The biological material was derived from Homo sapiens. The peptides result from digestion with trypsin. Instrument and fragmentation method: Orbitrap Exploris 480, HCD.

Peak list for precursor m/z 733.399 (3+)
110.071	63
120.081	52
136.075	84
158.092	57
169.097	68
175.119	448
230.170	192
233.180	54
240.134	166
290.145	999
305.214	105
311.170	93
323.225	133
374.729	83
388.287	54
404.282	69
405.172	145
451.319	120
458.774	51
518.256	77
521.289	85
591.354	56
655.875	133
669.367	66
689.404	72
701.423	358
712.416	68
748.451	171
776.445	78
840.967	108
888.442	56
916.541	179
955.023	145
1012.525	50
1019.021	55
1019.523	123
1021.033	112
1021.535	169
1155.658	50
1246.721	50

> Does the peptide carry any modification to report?
Yes, specifically a TMTpro tag on the N-terminus, deamidation on N2, a TMTpro tag on K4 and deamidation on N11.

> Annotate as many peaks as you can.
158.092 y1-NH3
175.119 y1
290.145 y2
305.214 intact tag
405.172 y3
518.256 y4
521.289 b2
591.354 b5²⁺
655.875 b6²⁺
712.416 b7²⁺
776.445 b8²⁺
840.967 b9²⁺
888.442 y7
955.023 b11²⁺

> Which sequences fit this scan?
(tmtpro)-TN(deam)EK(tmtpro)VELQELN(deam)DR
Estimated probability: 98%

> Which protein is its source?
Vimentin (VIM, P08670), residues 101 to 113 (other genes whose proteins hold it: 1).